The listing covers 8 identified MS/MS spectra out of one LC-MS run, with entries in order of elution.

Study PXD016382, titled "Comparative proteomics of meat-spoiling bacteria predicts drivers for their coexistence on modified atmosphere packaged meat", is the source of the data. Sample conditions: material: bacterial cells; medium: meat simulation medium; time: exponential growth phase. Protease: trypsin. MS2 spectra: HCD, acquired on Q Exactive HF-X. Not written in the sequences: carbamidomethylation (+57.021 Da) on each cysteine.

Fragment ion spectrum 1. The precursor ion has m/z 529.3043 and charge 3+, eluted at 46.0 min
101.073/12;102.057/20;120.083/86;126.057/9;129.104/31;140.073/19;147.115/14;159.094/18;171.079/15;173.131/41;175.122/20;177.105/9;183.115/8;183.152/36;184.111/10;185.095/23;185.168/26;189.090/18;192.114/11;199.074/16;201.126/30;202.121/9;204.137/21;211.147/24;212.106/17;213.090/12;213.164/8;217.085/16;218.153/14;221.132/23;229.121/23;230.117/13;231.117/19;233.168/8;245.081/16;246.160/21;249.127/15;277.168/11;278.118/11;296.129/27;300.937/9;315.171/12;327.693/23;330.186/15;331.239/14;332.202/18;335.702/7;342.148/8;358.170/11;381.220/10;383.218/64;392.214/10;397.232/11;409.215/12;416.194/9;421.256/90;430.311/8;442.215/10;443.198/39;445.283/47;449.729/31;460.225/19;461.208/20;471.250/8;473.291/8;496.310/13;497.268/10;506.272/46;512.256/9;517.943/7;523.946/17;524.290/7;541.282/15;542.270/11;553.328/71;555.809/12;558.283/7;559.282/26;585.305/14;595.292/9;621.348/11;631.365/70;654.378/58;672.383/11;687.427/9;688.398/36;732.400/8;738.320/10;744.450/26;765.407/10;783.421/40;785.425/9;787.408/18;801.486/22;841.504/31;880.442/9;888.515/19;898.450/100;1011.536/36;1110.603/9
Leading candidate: VKDQNLSIEEVIAK
ID confidence: very likely
Formula: C69H120N18O24
Precursor error: +11.8 ppm
Backbone bonds with an ion: 8 of 13
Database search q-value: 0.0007
From protein: GTP pyrophosphokinase (rsh, A0A1D2KV69)
Precursor neutral mass: 1584.891 Da
Fragment ions: y6 = 688.40; y1-H2O = 129.10; y2-NH3 = 201.13; b2-NH3 = 211.15; y7 = 801.49; E immonium = 102.06; y8 = 888.52; y2 = 218.15; y1 = 147.12; y3 = 331.24; b5 = 585.31; Q immonium = 101.07; b7 = 785.43; y4 = 430.31; y6-H2O^2+ = 335.70
Likely also present: ESPLWLQGK/2 at m/z 529.30, with y2 = 204.14; b2 = 217.09; y4 = 445.28; y5 = 631.37; y6 = 744.45; y7 = 841.50

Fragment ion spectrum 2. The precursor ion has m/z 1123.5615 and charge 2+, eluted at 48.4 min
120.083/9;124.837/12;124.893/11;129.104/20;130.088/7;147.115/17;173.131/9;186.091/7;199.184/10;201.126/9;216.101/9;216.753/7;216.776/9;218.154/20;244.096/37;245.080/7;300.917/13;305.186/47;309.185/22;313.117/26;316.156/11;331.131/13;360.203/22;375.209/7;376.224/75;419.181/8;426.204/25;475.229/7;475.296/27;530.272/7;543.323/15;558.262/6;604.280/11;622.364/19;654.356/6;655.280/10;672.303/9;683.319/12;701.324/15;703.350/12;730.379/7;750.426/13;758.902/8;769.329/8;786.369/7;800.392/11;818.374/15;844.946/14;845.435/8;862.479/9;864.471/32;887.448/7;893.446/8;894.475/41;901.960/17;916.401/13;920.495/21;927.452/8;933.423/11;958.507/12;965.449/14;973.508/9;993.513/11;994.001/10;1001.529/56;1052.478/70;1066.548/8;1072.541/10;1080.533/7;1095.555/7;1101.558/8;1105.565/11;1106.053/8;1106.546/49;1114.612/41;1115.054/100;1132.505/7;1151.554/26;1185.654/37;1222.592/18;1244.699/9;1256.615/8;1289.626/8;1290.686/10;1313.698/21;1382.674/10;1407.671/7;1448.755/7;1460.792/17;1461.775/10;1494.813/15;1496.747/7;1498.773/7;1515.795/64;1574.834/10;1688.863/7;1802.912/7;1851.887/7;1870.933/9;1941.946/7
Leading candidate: NESLNNNFQALHNQFVASAK
ID confidence: very likely
Formula: C97H148N30O32
Precursor error: +9.3 ppm
Backbone bonds with an ion: 19 of 19
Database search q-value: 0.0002
From protein: Glycoside hydrolase family 1 protein (CNY62_04770, A0A291C192)
Precursor neutral mass: 2245.108 Da
Fragment ions: precursor-NH3^2+ = 1115.05; y4 = 376.22; y9 = 1001.53; y3 = 305.19; y10 = 1114.61; b2 = 244.10; y11 = 1185.65; y8 = 864.47; y5 = 475.30; b3-H2O = 313.12; b4-H2O = 426.20; y12 = 1313.70; y1-H2O = 129.10; y2 = 218.15; y6 = 622.36; y13 = 1460.79; y1 = 147.12; y16^2+ = 901.96; y15^2+ = 844.95; y7 = 750.43; b3 = 331.13; b8-NH3 = 916.40; y17^2+ = 958.51; b12-NH3^2+ = 683.32; b8 = 933.42; y18-NH3^2+ = 993.51; y14 = 1574.83; b12 = 1382.67; b6-NH3 = 655.28; a2 = 216.10; F immonium = 120.08; b6 = 672.30; b16 = 1870.93; y2-NH3 = 201.13; y16-NH3^2+ = 893.45; y19^2+ = 1066.55; b7-NH3 = 769.33; b16-NH3^2+ = 927.45; y16 = 1802.91; y1-NH3 = 130.09; b10 = 1132.51; y15 = 1688.86; b17 = 1941.95; internal-QFV = 375.21; b5 = 558.26

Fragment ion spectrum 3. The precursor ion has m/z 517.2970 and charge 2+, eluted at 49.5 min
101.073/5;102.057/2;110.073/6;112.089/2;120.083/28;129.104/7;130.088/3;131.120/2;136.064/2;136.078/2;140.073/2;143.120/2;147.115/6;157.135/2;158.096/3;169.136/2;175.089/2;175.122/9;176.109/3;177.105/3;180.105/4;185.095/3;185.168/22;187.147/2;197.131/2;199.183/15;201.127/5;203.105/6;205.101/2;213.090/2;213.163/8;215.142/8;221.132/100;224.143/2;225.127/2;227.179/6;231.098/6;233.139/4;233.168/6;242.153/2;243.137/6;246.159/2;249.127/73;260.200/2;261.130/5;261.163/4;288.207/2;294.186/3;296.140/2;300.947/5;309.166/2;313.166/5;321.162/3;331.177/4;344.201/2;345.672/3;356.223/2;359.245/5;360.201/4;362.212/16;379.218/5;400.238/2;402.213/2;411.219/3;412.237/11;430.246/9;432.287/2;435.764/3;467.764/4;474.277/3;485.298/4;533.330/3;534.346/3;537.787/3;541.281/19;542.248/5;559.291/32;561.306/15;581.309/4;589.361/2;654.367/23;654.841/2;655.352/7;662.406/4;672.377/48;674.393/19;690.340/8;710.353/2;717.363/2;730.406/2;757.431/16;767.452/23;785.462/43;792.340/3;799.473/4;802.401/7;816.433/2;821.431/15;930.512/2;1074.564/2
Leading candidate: VLM(ox)LSDLAR
ID confidence: very likely
Formula: C44H80N12O14S
Precursor error: +15.2 ppm
Backbone bonds with an ion: 8 of 8
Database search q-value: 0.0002
From protein: Fe-S cluster assembly protein SufD (sufD, A0A1D2LDN5)
Precursor neutral mass: 1032.579 Da
Fragment ions: a2 = 185.17; y6 = 674.39; y7-CH4SO = 757.43; y5 = 561.31; y7 = 821.43; y1 = 175.12; b2 = 213.16; y7-CH4SO^2+ = 379.22; y3 = 359.25; b3 = 360.20; y8^2+ = 467.76; precursor-CH4SO^2+ = 485.30; y8-CH4SO^2+ = 435.76; y7^2+ = 411.22; y4 = 474.28; y1-NH3 = 158.10; R-NH3 immonium = 112.09; y2 = 246.16; y7-H2O^2+ = 402.21

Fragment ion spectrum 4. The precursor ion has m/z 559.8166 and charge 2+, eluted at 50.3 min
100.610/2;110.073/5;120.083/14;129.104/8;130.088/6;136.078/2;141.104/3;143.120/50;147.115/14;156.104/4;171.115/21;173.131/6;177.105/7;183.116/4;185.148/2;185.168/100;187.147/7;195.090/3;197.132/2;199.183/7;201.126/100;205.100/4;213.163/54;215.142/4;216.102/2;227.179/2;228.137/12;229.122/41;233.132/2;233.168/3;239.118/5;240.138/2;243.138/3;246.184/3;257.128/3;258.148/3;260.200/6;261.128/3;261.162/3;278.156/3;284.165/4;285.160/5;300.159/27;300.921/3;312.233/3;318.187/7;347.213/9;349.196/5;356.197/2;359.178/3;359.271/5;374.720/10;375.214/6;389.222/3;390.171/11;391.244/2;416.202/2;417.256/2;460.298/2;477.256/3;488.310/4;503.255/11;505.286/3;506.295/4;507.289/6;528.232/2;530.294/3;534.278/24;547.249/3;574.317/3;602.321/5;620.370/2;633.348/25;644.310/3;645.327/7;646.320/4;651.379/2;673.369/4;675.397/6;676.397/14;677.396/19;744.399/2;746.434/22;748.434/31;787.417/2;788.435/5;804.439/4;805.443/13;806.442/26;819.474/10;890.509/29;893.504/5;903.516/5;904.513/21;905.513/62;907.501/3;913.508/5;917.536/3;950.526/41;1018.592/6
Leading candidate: DIAAPYELVK
ID confidence: near certain
Formula: C52H83N11O16
Precursor error: +14.9 ppm
Backbone bonds with an ion: 8 of 9
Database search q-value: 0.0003
From protein: Pyridoxal 5'-phosphate synthase subunit PdxS (pdxS, A0A1D2KR74)
Precursor neutral mass: 1117.619 Da
Fragment ions: a2 = 201.13; b2 = 229.12; y6 = 748.43; y8 = 890.51; b3 = 300.16; y1 = 147.12; internal-PYEL = 503.26; internal-PYE = 390.17; y7 = 819.47; y6^2+ = 374.72; y1-H2O = 129.10; y1-NH3 = 130.09; y3 = 359.27; y4 = 488.31; y2 = 246.18; internal-AAP = 240.14; Y immonium = 136.08; y5 = 651.38
Likely also present: VIVEGINMIK/2 at m/z 558.34, with b2 = 213.16; y2 = 260.20; b3 = 312.23; y3 = 391.24; y4 = 505.29; y6 = 675.40; y7 = 804.44

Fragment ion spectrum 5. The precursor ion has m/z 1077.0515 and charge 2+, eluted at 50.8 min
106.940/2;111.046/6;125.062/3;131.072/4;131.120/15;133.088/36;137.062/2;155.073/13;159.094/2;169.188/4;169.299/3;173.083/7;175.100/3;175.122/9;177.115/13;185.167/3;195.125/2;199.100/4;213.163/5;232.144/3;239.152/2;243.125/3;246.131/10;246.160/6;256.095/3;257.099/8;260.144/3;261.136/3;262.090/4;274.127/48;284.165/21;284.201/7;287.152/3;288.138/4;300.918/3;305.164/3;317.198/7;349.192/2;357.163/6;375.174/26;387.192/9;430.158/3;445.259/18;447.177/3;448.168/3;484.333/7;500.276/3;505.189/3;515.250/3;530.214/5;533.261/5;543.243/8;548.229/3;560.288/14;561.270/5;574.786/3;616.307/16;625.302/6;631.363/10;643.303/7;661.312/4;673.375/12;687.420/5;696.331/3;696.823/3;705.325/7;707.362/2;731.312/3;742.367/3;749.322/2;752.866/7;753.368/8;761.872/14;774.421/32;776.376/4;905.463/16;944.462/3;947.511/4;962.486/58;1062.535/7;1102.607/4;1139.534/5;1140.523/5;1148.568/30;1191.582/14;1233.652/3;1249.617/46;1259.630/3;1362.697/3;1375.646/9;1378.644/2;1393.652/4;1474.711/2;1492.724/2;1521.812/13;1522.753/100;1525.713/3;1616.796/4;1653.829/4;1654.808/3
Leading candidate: GSEIIYQEMGLNMPESVKK
ID confidence: very likely
Formula: C93H153N23O31S2
Precursor error: +15.8 ppm
Backbone bonds with an ion: 6 of 18
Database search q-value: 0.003
From protein: ABC transporter substrate-binding protein (BTBSAS_10010, A0A1D2KS97)
Precursor neutral mass: 2152.088 Da
Fragment ions: b4 = 387.19; y6 = 687.42; y10 = 1102.61; y14 = 1653.83; b5 = 500.28; y11 = 1233.65; y12 = 1362.70; b3-H2O = 256.10

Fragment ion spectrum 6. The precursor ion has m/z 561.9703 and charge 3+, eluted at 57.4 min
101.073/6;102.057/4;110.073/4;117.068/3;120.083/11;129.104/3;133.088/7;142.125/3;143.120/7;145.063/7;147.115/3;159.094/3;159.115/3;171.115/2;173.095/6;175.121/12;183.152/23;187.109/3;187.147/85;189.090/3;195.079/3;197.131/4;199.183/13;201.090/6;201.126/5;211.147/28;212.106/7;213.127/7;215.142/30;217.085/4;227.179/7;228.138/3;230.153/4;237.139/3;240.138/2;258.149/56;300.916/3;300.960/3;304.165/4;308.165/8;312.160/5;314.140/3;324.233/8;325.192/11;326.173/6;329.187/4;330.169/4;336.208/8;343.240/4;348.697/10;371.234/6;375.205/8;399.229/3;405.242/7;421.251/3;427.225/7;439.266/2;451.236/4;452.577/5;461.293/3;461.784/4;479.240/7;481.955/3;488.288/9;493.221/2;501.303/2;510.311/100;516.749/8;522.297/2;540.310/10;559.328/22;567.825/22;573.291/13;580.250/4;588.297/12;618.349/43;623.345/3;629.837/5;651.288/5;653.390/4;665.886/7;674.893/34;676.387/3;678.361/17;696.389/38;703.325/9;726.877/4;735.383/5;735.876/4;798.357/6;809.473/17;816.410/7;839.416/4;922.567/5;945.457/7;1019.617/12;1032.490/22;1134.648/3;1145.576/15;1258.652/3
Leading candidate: TLNPLLSEIDHFER
ID confidence: near certain
Formula: C75H118N20O24
Precursor error: +15.6 ppm
Backbone bonds with an ion: 12 of 13
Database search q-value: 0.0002
Precursor neutral mass: 1682.889 Da
Fragment ions: a2 = 187.15; b2 = 215.14; y8 = 1032.49; y11^2+ = 678.36; y9 = 1145.58; y9^2+ = 573.29; y1 = 175.12; y4 = 588.30; internal-LNP = 325.19; F immonium = 120.08; internal-PLLSE = 540.31; y5 = 703.33; y8^2+ = 516.75; internal-PLL = 324.23; y6 = 816.41; y7 = 945.46; y12^2+ = 735.38; y11^3+ = 452.58; y10^2+ = 629.84; b3-NH3 = 312.16; H immonium = 110.07; y3 = 451.24; b3 = 329.19; E immonium = 102.06; y12-NH3^2+ = 726.88; internal-LSE = 330.17; y2 = 304.17; b2-H2O = 197.13; y10 = 1258.65; b5-NH3 = 522.30

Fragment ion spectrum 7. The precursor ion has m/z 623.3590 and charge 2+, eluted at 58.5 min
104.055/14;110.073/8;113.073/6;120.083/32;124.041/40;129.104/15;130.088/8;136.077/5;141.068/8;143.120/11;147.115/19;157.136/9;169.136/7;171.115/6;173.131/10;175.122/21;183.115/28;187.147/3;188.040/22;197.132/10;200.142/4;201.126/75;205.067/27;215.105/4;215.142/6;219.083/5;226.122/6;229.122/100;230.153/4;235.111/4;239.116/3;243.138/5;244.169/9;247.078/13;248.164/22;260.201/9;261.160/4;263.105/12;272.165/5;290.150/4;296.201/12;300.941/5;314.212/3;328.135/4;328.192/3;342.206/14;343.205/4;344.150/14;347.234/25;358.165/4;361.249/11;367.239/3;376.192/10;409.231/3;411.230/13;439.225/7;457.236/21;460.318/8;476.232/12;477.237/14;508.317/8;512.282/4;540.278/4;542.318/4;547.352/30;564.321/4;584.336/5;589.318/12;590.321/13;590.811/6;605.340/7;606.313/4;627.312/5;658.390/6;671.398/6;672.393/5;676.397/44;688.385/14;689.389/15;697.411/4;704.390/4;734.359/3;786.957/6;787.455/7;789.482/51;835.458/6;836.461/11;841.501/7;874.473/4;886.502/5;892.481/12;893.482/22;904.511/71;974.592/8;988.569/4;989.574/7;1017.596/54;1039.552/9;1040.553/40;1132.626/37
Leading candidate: LDLDLESLSLK
ID confidence: near certain
Formula: C55H96N12O20
Precursor error: +13.7 ppm
Backbone bonds with an ion: 10 of 10
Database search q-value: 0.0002
From protein: Global transcriptional regulator Spx (spxA, A0A1D2L8A5)
Precursor neutral mass: 1244.703 Da
Fragment ions: b2 = 229.12; a2 = 201.13; y8 = 904.51; y9 = 1017.60; y7 = 789.48; y6 = 676.40; y10 = 1132.63; y5 = 547.35; y3 = 347.23; b4 = 457.24; y1 = 147.12; y1-H2O = 129.10; b3 = 342.21; internal-DLD = 344.15; y2 = 260.20; y1-NH3 = 130.09; y4 = 460.32; b4-H2O = 439.23; y6-H2O = 658.39; internal-LE-CO = 215.14; internal-LE = 243.14; y8-H2O = 886.50; internal-DLE = 358.17; a3 = 314.21
Likely also present: GM(ox)FGFVIWDR/2 at m/z 622.31, with y1 = 175.12; b2 = 205.07; y2 = 290.15; y3 = 476.23; y4 = 589.32; y5 = 688.39; y6 = 835.46; y7 = 892.48; y8 = 1039.55

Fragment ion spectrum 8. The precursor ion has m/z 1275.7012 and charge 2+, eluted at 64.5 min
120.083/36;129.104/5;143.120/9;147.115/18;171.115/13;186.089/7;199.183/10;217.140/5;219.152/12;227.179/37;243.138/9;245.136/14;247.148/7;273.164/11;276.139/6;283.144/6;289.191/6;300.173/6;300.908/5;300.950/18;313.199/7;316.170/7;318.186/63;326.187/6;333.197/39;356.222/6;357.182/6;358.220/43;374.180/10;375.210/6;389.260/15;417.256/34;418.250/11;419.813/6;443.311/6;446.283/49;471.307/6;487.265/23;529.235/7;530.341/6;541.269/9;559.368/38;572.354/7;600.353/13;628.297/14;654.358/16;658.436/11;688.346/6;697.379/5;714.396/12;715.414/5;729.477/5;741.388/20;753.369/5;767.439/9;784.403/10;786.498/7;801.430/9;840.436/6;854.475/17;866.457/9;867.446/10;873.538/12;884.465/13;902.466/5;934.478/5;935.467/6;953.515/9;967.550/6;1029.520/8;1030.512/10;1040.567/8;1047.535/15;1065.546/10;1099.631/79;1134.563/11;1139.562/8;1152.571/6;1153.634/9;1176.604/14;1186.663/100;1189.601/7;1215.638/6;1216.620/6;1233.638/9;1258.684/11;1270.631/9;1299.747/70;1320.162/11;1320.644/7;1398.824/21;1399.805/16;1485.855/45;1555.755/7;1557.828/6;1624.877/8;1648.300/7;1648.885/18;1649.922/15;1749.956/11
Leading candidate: ILMLENSTYSVISPESGAVILWK
ID confidence: near certain
Formula: C117H188N26O35S
Precursor error: +16.7 ppm
Backbone bonds with an ion: 19 of 22
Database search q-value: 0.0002
From protein: Acetyl-coenzyme A carboxylase carboxyl transferase subunit alpha (accA, A0A1D2LE85)
Precursor neutral mass: 2549.388 Da
Fragment ions: y11 = 1186.66; y10 = 1099.63; y12 = 1299.75; y3 = 446.28; y14 = 1485.86; b3 = 358.22; y2 = 333.20; y4 = 559.37; b2 = 227.18; internal-LMLE = 487.27; y13 = 1398.82; y1 = 147.12; b9-H2O = 1047.54; internal-LM = 245.14; internal-AV = 171.12; b5 = 600.35; b8-H2O = 884.47; y8 = 873.54; b6 = 714.40; y5 = 658.44; y16 = 1749.96; b10-H2O = 1134.56; internal-MLE = 374.18; b7-NH3 = 784.40; a2 = 199.18; b9 = 1065.55; internal-AV-CO = 143.12; internal-PESGAV = 541.27; b11-H2O = 1233.64; b7 = 801.43; internal-LE = 243.14; a5 = 572.35; y7 = 786.50; y2-NH3 = 316.17; b4 = 471.31; internal-LW = 300.17; a4 = 443.31; internal-LEN = 357.18; b10 = 1152.57; y6 = 729.48; y1-H2O = 129.10; internal-LM-CO = 217.14